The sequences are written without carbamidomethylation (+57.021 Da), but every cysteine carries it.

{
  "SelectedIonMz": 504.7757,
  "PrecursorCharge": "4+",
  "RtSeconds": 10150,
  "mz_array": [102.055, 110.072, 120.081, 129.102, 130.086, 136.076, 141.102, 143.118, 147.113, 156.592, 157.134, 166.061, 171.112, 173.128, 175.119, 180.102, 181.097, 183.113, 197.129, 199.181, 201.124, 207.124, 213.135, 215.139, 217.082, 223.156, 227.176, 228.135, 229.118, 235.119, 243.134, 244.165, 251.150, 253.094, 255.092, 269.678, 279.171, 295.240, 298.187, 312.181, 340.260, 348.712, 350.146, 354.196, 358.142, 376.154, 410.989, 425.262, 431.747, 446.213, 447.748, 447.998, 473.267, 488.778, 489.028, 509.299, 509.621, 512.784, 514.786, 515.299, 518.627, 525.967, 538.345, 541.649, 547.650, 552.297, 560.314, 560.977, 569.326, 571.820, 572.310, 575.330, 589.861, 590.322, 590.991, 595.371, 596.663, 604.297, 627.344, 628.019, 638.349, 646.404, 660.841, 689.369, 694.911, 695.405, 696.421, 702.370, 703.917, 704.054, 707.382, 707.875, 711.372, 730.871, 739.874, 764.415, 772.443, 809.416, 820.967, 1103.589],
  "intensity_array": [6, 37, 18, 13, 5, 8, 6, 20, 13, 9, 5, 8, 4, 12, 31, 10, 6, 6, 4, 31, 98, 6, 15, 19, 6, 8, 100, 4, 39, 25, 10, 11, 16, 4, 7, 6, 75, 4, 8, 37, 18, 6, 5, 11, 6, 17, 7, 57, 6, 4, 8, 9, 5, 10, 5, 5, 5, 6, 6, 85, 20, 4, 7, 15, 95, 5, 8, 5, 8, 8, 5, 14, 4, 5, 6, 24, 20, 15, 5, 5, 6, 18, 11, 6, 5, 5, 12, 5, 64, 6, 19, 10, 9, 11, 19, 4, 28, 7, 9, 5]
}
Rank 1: DLM(+15.99)PHDLARAALTGLLHR
Reliability: 99%
Elemental formula: C87H146N28O25S
Monoisotopic mass: 2015.0735 Da
Precursor error: +0.1 ppm
Intensity explained: 69%
Species: Homo sapiens
Peak annotations:
H immonium: 110.072
int(GL-CO): 143.118
y2^2: 156.592
int(GL): 171.112
y1: 175.119
int(LT-H2O): 197.129
int(LL-CO): 199.181
a2: 201.124
int(PH-CO): 207.124
y3^2: 213.135
int(LT): 215.139
int(LH-CO): 223.156
int(LL): 227.176
b2: 229.118
int(PH): 235.119
int(LH): 251.150
int(HD): 253.094
y4^2: 269.678
y5^2: 298.187
y2: 312.181
y6^2: 348.712
int(PHD): 350.146
b3-H2O: 358.142
b3: 376.154
y15^4: 410.989
y3: 425.262
y16^4: 447.748
y16^4 isotope: 447.998
parent-CH4SO^4: 488.778
parent-CH4SO^4 isotope: 489.028
y14^3: 515.299
y4: 538.345
y15^3: 547.650
y11^2: 589.861
y5: 595.371
y16^3: 596.663
b11^2: 604.297
y12^2: 646.404
b12^2: 660.841
y13-H2O^2: 694.911
y13-NH3^2: 695.405
y6: 696.421
y13^2: 703.917
b13^2: 711.372
b14-H2O^2: 730.871
b14^2: 739.874
y14^2: 772.443
y15^2: 820.967

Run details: Sample: Homo sapiens. Protease used: trypsin. Fragmentation = HCD.